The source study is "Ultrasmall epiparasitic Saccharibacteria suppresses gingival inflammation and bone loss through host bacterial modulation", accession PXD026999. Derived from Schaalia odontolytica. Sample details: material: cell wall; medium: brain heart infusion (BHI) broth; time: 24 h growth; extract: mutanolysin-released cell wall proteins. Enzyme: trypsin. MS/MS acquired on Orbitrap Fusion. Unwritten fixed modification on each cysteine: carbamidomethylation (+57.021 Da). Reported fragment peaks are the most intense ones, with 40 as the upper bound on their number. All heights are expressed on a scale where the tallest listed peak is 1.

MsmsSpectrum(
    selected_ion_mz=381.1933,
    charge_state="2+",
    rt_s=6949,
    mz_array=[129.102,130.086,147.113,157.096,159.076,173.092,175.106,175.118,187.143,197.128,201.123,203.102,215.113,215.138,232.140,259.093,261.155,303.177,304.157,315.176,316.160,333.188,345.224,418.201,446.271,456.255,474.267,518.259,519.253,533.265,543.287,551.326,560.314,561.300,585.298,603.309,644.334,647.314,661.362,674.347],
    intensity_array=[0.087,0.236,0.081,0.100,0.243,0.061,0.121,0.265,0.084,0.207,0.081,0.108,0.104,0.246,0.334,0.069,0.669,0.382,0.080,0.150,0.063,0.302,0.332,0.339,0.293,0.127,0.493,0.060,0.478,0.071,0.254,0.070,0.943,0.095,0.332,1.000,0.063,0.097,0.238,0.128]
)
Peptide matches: {"SAEEIGR": "99%"}
PTMs: none
Formula: C30H52N10O13
Intensity explained: 35%
Bonds covered: 6 of 6
Neutral mass: 760.372 Da
Order not fixed by the main ion series: none
Ions assigned: 175.118 [y1], 232.140 [y2], 345.224 [y3], 474.267 [y4], 603.309 [y5], 674.347 [y6], 159.076 [b2], 215.113 [y2-NH3], 456.255 [y4-H2O], 585.298 [y5-H2O]